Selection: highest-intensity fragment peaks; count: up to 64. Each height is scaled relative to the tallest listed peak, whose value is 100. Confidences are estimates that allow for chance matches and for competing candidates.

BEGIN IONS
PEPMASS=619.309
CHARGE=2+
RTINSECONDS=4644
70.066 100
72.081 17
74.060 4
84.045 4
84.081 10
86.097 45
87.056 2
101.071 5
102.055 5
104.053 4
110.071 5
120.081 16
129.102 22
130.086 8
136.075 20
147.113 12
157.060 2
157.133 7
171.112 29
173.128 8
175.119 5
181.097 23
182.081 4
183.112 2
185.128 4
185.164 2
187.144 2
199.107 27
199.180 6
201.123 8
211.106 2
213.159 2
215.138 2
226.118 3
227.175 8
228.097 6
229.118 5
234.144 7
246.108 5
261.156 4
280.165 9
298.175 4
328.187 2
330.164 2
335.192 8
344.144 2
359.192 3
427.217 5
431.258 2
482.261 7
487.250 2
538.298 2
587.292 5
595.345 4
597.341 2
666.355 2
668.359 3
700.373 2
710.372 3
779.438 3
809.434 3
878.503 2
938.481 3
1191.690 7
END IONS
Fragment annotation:
* 147.113 = y1 +K
* 246.108 = b3 +TGS
* 129.102 = y1-H2O
* 130.086 = y1-NH3
* 228.097 = b3-H2O
* 74.060 = a1
* 72.081 = immonium V
* 84.045 = immonium E-H2O
* 84.081 = immonium K-NH3
* 102.055 = immonium E
* 104.053 = immonium M
Interpretation: TGSKTDAVAEMK
Estimated probability: 60%
Could also be: LDASISNNSTSK at M+1 (15%)
Another precursor seems to contribute: SSALVIQSYIR/2 at m/z 618.85, with y1 175.119, b4 359.192, y4 538.298, y5 666.355, y6 779.438, y7 878.503

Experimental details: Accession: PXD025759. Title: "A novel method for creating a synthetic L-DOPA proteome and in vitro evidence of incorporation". Origin (species): Homo sapiens. Recorded for this sample: strain: SH-SY5Y; material: cell lysate tryptic digest (pooled, untreated cells); treatment: none (unconverted control digest); dose: none. The peptides come from proteins digested with trypsin. Source instrument: Q Exactive.